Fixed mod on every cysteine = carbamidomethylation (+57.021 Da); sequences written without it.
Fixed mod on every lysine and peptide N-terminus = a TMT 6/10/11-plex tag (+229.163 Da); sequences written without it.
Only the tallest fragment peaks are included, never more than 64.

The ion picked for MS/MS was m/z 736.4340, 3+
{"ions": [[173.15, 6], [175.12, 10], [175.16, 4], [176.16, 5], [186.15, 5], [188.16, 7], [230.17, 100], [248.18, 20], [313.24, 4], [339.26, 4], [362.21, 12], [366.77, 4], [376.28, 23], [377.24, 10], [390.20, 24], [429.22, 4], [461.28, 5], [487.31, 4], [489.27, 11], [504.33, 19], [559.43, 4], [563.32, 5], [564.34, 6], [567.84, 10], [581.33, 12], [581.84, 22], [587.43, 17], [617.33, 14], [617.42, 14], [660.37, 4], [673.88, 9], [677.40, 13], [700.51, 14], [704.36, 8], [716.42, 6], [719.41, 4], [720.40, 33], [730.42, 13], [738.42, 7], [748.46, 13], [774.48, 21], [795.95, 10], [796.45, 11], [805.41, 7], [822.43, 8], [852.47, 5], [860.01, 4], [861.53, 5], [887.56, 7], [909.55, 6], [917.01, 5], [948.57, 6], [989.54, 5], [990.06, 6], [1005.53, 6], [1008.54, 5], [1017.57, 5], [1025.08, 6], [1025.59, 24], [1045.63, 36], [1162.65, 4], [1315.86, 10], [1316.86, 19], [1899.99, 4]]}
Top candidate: CVQSTKPSLMIQK (prob. 99%)
PTMs: only the fixed ones | Precursor error: +0.7 ppm | Intensity explained: 52% | Bond coverage: 12 of 12 | Species: Homo sapiens | Precursor neutral mass: 2206.280 Da | Order taken from the database: none
Assigned peaks: 376.28 y1; 504.33 y2; 617.42 y3; 748.46 y4; 948.57 y6; 1045.63 y7; 860.01 y11²⁺; 909.55 y12²⁺; 390.20 b1; 489.27 b2; 617.33 b3; 704.36 b4; 805.41 b5; 1162.65 b6; 581.84 b6²⁺; 673.88 b8²⁺; 730.42 b9²⁺; 795.95 b10²⁺; 852.47 b11²⁺; 487.31 y2-NH3; 362.21 a1; 461.28 a2; 429.22 int(PSLM); 230.17 intact tag; 796.45 b10²⁺+i

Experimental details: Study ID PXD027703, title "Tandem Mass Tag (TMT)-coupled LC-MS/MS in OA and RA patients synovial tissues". Material from Homo sapiens was analysed. Conditions of this sample: run type: fraction series; material: synovial tissue; mixed groups: rheumatoid arthritis pools and osteoarthritis pools; extract: high pH reversed-phase peptide fraction. The proteins had been digested by trypsin. Tandem mass spectra were obtained on Q Exactive by means of HCD fragmentation.